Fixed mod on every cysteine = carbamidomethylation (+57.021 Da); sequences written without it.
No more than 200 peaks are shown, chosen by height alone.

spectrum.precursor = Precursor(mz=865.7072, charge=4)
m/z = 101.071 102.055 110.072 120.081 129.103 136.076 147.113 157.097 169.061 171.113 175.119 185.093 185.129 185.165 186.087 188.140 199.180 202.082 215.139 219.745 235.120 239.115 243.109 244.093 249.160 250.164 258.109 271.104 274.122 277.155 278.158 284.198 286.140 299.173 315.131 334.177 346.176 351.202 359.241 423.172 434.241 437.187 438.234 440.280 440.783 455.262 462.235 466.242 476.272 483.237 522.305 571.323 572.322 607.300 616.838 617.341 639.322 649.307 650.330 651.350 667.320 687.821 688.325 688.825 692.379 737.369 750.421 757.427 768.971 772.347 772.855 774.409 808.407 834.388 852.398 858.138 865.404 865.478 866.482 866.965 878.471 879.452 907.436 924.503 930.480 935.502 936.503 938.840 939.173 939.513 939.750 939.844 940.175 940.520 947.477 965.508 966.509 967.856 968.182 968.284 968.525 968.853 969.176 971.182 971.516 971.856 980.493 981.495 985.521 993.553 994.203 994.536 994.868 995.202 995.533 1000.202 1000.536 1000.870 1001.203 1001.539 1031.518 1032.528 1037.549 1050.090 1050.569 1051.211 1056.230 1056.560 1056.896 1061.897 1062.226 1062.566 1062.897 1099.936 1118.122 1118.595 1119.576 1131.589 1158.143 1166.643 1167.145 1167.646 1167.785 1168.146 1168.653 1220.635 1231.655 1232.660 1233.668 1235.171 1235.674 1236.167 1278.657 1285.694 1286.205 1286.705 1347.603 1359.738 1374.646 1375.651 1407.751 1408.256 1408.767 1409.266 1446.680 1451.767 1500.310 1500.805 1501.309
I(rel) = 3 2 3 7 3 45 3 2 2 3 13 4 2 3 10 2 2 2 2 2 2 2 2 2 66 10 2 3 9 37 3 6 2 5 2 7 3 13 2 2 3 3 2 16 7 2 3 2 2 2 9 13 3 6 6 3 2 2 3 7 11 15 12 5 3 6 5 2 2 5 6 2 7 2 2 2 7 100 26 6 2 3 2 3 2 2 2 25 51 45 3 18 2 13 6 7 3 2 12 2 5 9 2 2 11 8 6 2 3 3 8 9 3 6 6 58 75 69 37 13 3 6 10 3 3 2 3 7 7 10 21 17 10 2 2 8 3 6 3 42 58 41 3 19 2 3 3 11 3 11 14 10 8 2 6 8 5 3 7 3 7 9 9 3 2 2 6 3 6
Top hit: YLGQPSPFTHPHLLRPGEVTPGLSQVEYALR - 99%
Modifications: none; Formula: C159H243N43O44; Calculated monoisotopic mass: 3458.8099 Da; Precursor mass error: -2.9 ppm; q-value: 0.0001; Protein: Xaa-Pro aminopeptidase 3 (XPNPEP3, Q9NQH7); Location: 45-75
Marked peaks: 175.119 -> y1 | 359.241 -> y3 | 522.305 -> y4 | 651.350 -> y5 | 750.421 -> y6 | 878.471 -> y7 | 965.508 -> y8 | 1232.660 -> y11 | 616.838 -> y11^2 | 1118.122 -> y20^2 | 1166.643 -> y21^2 | 1235.171 -> y22^2 | 1285.694 -> y23^2 | 1407.751 -> y25^2 | 938.840 -> y25^3 | 967.856 -> y26^3 | 1000.202 -> y27^3 | 1061.897 -> y29^3 | 277.155 -> b2 | 334.177 -> b3 | 462.235 -> b4 | 1118.595 -> y10-17 | 1158.143 -> y21-17^2 | 249.160 -> a2 | 434.241 -> a4 | 157.097 -> int. PS-28 | 171.113 -> int. LG | 185.093 -> int. PS | 185.129 -> int. AL | 186.087 -> int. GQ | 235.120 -> int. HP | 239.115 -> int. TH | 286.140 -> int. GEV | 299.173 -> int. LGQ | 346.176 -> int. PFT | 483.237 -> int. PFTH | 667.320 -> int. PSPFTH | 101.071 -> Q immonium | 102.055 -> E immonium | 110.072 -> H immonium | 120.081 -> F immonium | 136.076 -> Y immonium | 250.164 -> a2 13C | 278.158 -> b2 13C | 617.341 -> y11^2 13C | 939.173 -> y25^3 13C | 939.513 -> y25^3 13C2 | 939.844 -> y25^3 13C3 | 966.509 -> y8 13C | 1000.536 -> y27^3 13C | 1000.870 -> y27^3 13C2 | 1001.203 -> y27^3 13C3 | 1062.226 -> y29^3 13C | 1062.566 -> y29^3 13C2 | 1062.897 -> y29^3 13C3 | 1167.145 -> y21^2 13C | 1167.646 -> y21^2 13C2 | 1168.146 -> y21^2 13C3 | 1233.668 -> y11 13C | 1235.674 -> y22^2 13C | 1236.167 -> y22^2 13C2 | 1286.205 -> y23^2 13C | 1286.705 -> y23^2 13C2 | 1408.256 -> y25^2 13C | 1408.767 -> y25^2 13C2 | 1409.266 -> y25^2 13C3

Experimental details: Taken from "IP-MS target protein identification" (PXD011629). Antibody cross-linked to CNBr-activated Sepharose 4B, pull-down from membrane or nuclear extracts; target band excised from Coomassie-stained SDS-PAGE, in-gel digested; LC-MS/MS on Q Exactive or LTQ Orbitrap Velos. Experimental condition: material: SDS-PAGE gel band of immunoprecipitate; treatment: immunoprecipitation with monoclonal antibody; extract: antibody pull-down, in-gel digest. Digestion enzyme: trypsin. The spectra were recorded with HCD fragmentation.